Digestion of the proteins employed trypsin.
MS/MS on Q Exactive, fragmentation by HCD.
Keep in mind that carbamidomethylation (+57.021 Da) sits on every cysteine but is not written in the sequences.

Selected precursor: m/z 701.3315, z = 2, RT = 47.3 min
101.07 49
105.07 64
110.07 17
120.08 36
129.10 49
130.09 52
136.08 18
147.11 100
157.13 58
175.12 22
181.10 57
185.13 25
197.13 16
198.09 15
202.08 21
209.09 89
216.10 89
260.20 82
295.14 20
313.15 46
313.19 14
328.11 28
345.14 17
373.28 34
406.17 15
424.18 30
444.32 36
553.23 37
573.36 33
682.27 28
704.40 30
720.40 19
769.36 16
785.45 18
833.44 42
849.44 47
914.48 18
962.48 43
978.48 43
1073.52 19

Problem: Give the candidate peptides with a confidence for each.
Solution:
  [-17.0265]-QPSQEEM[+15.9949]EALLK	high, 99%

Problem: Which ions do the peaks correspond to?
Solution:
immonium Q	101.07
y1-H2O	129.10
y1-NH3	130.09
y1	147.11
internal-AL-CO	157.13
a2	181.10
internal-AL	185.13
internal-SQ-H2O	198.09
b2	209.09
internal-SQ	216.10
y2	260.20
internal-PSQ-H2O	295.14
internal-PSQ	313.15
internal-SQE	345.14
y3	373.28
b4-H2O	406.17
b4	424.18
y4	444.32
b5	553.23
y5	573.36
b6	682.27
y6	720.40
y7	849.44
y8-CH4SO	914.48
y8	978.48

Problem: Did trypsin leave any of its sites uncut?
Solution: Count: 0.

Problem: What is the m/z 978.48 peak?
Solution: The peak at m/z 978.48 is the ion y8, which here means the last 8 residues (EEMEALLK), charge 1+.